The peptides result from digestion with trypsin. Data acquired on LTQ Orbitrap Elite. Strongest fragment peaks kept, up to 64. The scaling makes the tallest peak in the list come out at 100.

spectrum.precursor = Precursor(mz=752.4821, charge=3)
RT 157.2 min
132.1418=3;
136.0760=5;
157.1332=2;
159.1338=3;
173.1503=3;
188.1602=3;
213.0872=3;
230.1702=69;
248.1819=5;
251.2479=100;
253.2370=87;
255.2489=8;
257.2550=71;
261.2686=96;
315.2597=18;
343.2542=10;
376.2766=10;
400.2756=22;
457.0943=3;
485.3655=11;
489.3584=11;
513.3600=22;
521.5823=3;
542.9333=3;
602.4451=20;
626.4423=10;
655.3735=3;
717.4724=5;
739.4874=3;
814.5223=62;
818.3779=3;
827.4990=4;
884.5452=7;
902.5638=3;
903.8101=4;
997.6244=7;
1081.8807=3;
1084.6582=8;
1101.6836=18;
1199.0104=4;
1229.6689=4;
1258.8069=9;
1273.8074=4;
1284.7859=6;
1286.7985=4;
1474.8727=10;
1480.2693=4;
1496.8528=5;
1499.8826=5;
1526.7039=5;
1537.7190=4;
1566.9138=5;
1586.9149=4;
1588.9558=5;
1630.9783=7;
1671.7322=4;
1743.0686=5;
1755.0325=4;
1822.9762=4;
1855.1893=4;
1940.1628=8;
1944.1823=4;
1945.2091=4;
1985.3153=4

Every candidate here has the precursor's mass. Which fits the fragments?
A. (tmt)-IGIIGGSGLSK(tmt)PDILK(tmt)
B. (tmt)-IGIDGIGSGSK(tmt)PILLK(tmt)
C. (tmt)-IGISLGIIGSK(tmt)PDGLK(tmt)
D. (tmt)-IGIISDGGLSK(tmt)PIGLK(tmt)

Option A. The number of matched b and y ions is 15 for A, 9 for B, 6 for C and 7 for D.

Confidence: very strong, 99%
Fragment assignments:
* 230.1702 = whole tag
* 315.2597 = a1
* 343.2542 = b1
* 376.2766 = y1
* 400.2756 = b2
* 485.3655 = a3
* 489.3584 = y2
* 513.3600 = b3
* 602.4451 = y3
* 626.4423 = b4
* 717.4724 = y4
* 814.5223 = y5
* 827.4990 = b13^2+
* 884.5452 = b8
* 997.6244 = b9
* 1084.6582 = b10
* 1258.8069 = y7
* 1743.0686 = y13